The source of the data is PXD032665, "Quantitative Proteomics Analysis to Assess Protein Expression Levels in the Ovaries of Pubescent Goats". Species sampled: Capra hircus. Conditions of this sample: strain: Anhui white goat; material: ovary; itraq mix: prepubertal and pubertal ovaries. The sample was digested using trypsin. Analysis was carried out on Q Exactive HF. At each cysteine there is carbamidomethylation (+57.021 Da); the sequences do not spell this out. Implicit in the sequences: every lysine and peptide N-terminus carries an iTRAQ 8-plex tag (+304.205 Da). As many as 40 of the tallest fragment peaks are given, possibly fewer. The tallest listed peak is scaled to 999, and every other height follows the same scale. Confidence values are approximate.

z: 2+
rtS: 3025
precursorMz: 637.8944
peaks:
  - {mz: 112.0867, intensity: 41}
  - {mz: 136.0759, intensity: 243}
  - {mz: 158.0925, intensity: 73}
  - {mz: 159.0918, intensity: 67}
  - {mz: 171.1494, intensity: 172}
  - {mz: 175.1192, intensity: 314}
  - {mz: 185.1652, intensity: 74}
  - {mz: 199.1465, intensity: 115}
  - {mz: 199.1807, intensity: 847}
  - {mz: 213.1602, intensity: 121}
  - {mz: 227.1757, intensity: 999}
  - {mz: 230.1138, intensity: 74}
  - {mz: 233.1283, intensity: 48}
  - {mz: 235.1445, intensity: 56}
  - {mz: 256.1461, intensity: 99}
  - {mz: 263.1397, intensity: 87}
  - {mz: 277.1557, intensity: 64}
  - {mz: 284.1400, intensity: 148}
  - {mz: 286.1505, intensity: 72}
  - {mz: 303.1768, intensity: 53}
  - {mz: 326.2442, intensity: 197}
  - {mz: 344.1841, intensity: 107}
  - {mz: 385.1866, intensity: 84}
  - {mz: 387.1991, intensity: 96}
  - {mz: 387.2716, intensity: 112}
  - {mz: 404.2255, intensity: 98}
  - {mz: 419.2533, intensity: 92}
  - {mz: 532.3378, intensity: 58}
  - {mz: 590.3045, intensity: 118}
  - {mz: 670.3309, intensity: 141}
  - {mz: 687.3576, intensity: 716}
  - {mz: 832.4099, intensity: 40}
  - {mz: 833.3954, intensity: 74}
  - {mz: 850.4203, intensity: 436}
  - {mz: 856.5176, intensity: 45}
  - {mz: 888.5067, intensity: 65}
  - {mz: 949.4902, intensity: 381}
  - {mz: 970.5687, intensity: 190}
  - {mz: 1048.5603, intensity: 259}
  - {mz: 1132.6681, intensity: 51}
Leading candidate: NLLQDVLR
Confidence in the match: 0.90
Chemical formula: C49[13C]7H99N16[15N]O16; Calculated monoisotopic mass: 1273.7661 Da; Precursor mass error: +6.4 ppm; Bond coverage: 4 of 7; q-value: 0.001; Precursor neutral mass: 1273.774 Da
Ions assigned: 112.09 -> Imm-R-NH3, 158.09 -> y1-NH3, 175.12 -> y1, 387.27 -> y3, 419.25 -> b1, 532.34 -> b2, 856.52 -> y7, 888.51 -> b5